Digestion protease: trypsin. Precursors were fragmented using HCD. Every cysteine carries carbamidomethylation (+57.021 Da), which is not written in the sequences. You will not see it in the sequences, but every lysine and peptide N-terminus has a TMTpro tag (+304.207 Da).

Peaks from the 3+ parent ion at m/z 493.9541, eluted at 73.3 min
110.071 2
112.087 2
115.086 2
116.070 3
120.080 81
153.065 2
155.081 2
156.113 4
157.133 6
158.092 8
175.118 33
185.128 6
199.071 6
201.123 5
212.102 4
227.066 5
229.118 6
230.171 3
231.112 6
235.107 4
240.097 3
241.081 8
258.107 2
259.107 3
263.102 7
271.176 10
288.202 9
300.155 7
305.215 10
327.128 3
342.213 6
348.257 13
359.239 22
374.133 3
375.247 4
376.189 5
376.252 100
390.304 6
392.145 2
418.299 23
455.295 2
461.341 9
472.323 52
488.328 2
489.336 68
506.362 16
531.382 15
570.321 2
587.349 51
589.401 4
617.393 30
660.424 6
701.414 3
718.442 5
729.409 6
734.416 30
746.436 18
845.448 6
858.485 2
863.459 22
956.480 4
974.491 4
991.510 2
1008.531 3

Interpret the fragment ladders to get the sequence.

Precursor m/z 493.9541 at 3+ works out to 1478.840 Da neutral mass.

y ladder, starting at 19.018 for water plus a proton, read from the C-terminus:
y1 175.118: +156.100 = R
y2 288.202: +113.084 = L/I
y3 359.239: +71.037 = A
y4 472.323: +113.084 = L/I
y5 587.349: +115.026 = D
y6 734.416: +147.067 = F
y7 863.459: +129.043 = E
y8 991.510: +128.051 = Q
Subtracting the last y ion from MH+: 488.34 = possibly A + L/I, after taking off the terminal +304.21

b series, reading in from the N-terminus, initial value a proton (1.007):
b1 376.252: +375.245 = A with the terminal +304.21
b2 489.336: +113.084 = L/I
b3 617.393: +128.057 = Q
b4 746.436: +129.043 = E
b6 1008.531: +262.095 = possibly D + F, or M + M

The peptide in the match is ALQEFDLALR, at 1478.842 Da by calculation. The masses do not tell L from I, so that choice is not read from the ladders.

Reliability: 99%
Fragment matches: b1 at 376.252; immonium F at 120.080; b2 at 489.336; y4 at 472.323; y5 at 587.349; y1 at 175.118; y6 at 734.416; b3 at 617.393; y7 at 863.459; y3 at 359.239; b4 at 746.436; a1 at 348.257; cleaved tag at 305.215; y2-17 at 271.176; y2 at 288.202; a2 at 461.341; y1-17 at 158.092; internal DLA at 300.155; internal FD at 263.102; y3-17 at 342.213; internal DL at 229.118; internal LA-28 at 157.133; internal LA at 185.128; b4-17 at 729.409; y7-18 at 845.448; internal DL-28 at 201.123; a4 at 718.442; internal FDL at 376.189; a3 at 589.401; y8-17 at 974.491; internal FD-28 at 235.107; internal EFD-18 at 374.133; internal QE-18 at 240.097; b6 at 1008.531; internal EFD at 392.145; y5-17 at 570.321; y8 at 991.510; y4-17 at 455.295; internal QE at 258.107; immonium R-17 at 112.087